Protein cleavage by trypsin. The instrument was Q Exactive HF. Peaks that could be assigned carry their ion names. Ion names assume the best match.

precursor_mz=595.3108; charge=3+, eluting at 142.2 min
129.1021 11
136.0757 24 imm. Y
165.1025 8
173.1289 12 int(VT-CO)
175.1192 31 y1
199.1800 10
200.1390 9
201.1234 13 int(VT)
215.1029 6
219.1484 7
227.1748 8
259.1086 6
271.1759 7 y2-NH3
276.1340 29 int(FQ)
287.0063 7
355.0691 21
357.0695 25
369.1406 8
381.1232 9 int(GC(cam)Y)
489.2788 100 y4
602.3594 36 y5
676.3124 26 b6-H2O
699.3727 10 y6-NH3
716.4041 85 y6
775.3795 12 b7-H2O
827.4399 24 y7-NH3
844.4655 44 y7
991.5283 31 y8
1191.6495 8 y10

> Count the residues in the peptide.
A total of 15 residues.

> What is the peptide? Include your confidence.
IGC(cam)YVTVFQNISNLR
P(correct): 99%

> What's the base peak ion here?
The peak at m/z 489.2788 comes from y4, that is, the last 4 residues (SNLR), charge 1+.

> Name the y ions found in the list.
y1, y4, y5, y6, y7, y8 and y10.

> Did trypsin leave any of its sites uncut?
Count: 0.